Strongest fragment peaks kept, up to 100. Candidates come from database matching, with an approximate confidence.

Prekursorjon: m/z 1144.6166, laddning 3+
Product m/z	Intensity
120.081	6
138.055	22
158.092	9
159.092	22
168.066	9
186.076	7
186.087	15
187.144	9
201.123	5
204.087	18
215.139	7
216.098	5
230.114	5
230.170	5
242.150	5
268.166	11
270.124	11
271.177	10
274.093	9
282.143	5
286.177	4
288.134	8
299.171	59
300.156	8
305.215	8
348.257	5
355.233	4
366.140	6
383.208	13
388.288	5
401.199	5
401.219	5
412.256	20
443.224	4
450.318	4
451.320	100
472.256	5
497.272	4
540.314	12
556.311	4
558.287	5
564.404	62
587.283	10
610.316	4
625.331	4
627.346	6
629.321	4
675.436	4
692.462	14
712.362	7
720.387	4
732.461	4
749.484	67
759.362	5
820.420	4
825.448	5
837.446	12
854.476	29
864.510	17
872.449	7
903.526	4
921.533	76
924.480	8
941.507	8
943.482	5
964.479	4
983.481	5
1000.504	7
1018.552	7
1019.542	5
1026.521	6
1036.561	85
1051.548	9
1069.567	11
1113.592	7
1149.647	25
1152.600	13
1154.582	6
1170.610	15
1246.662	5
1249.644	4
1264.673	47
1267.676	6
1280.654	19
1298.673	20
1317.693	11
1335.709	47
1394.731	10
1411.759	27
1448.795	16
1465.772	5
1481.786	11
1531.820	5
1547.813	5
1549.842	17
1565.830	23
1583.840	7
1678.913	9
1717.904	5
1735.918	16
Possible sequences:
1. NALLQSNLSQTQLATIWTLADIDGDGQLK(+304.21) (secure)
PTMs: a TMTpro tag on K29; Chemical formula: C144[13C]7H248N38[15N]2O50; Error: +0.3 ppm; Share of listed intensity explained: 83%; Bond coverage: 25 of 28; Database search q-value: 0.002; Order taken from the database: N1-A2, N7-L8, A14-T15
Fragment ions:
mz,ion
451.320,y1
564.404,y2
692.462,y3
749.484,y4
864.510,y5
921.533,y6
1036.561,y7
1149.647,y8
1264.673,y9
1335.709,y10
1448.795,y11
1549.842,y12
1735.918,y13
186.087,b2
299.171,b3
412.256,b4
540.314,b5
627.346,b6
854.476,b8
941.507,b9
1069.567,b10
1170.610,b11
1298.673,b12
1411.759,b13
1583.840,b15
675.436,y3-NH3
732.461,y4-NH3
903.526,y6-H2O
1018.552,y7-H2O
1019.542,y7-NH3
1246.662,y9-H2O
1317.693,y10-H2O
1531.820,y12-H2O
1717.904,y13-H2O
282.143,b3-NH3
610.316,b6-NH3
837.446,b8-NH3
924.480,b9-NH3
1051.548,b10-H2O
1152.600,b11-H2O
1280.654,b12-H2O
1394.731,b13-NH3
1465.772,b14-NH3
1565.830,b15-H2O
1678.913,b16-H2O
158.092,a2
271.177,a3
187.144,int TI-CO
201.123,int LS
215.139,int TI
216.098,int QS
230.114,int QT
242.150,int LQ
268.166,int LAT-H2O
270.124,int WT-H2O
286.177,int LAT
288.134,int WT
300.156,int LAD
355.233,int LLQ
383.208,int TIW-H2O
401.219,int TIW
443.224,int LQSN
472.256,int ATIW
159.092,imm(W)
305.215,intact tag

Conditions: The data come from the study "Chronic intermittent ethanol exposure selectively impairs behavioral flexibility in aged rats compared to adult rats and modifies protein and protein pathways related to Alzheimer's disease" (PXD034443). The sample derives from Rattus norvegicus. Experimental condition: material: hippocampus; time: aged (70 weeks old at start); tmt mix: ethanol gavage and water gavage rats; fraction: 3. The protein sample was treated with trypsin for digestion. Note that the instrument was Q Exactive HF.